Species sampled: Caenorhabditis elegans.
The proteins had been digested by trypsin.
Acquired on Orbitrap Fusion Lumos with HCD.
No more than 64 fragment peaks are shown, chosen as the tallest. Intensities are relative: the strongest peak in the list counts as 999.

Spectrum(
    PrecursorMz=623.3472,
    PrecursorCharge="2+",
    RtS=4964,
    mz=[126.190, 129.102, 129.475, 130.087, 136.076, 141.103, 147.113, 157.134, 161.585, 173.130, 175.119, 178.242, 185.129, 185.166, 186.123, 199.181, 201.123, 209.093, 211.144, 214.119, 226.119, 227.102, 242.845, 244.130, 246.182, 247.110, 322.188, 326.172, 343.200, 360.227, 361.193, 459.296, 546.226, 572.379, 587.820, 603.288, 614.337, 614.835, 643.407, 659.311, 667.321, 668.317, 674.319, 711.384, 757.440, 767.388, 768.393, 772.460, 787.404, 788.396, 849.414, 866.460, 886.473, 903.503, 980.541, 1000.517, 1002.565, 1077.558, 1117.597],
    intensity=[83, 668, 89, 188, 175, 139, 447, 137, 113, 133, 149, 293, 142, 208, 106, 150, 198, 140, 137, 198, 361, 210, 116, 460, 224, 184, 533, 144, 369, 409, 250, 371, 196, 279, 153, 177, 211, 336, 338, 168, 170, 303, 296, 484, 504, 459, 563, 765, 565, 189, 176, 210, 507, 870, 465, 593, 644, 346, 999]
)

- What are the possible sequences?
  - KDVMEAIVNVK, 0.99

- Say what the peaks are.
  y1 = 147.113, y2 = 246.182, y3 = 360.227, y4 = 459.296, y5 = 572.379, y6 = 643.407, y7 = 772.460, y8 = 903.503, y9 = 1002.565, y10 = 1117.597, b2 = 244.130, b3 = 343.200, b5 = 603.288, b6 = 674.319, b7 = 787.404, b8 = 886.473, b9 = 1000.517, y1-H2O = 129.102, y1-NH3 = 130.087, b2-H2O = 226.119, b2-NH3 = 227.102, b3-NH3 = 326.172, prec-H2O++ = 614.337, prec-NH3++ = 614.835, internal AI-CO = 157.134, internal AI = 185.129, internal VN-CO = 186.123, internal VN = 214.119